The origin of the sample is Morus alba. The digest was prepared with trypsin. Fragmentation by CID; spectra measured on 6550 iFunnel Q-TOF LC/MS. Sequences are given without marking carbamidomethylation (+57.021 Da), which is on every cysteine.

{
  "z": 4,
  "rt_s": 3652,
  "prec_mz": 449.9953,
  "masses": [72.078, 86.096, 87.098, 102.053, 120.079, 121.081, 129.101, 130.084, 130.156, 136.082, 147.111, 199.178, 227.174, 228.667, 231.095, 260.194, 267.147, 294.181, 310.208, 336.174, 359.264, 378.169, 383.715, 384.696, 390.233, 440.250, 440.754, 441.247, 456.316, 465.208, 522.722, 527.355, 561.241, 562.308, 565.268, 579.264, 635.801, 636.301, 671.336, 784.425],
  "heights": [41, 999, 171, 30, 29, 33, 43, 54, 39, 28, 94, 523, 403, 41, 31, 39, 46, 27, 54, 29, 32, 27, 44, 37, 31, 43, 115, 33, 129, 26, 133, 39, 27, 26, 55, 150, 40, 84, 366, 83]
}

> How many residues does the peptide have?
17 residues.

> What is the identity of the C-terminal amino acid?
Lysine, i.e. K.

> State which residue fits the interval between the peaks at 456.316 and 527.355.
A gap of 71.039 fits alanine (A), residue mass 71.037.

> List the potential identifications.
{"GGFKDTHADDLLAPVLK": "99%"}

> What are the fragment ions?
Imm-L/I 86.10 | Imm-L/I isotope 87.10 | Imm-F 120.08 | y1-H2O 129.10 | y1-NH3 130.08 | y1 147.11 | internal-LL-CO 199.18 | internal-LL 227.17 | y2 260.19 | y3 359.26 | y4 456.32 | b9^2+ 465.21 | b10^2+ 522.72 | y5 527.36 | b11^2+ 579.26 | b12^2+ 635.80

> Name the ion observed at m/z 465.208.
Ion: b9^2+. m/z: 465.208. Corresponds to the first 9 residues (GGFKDTHAD), charge 2+.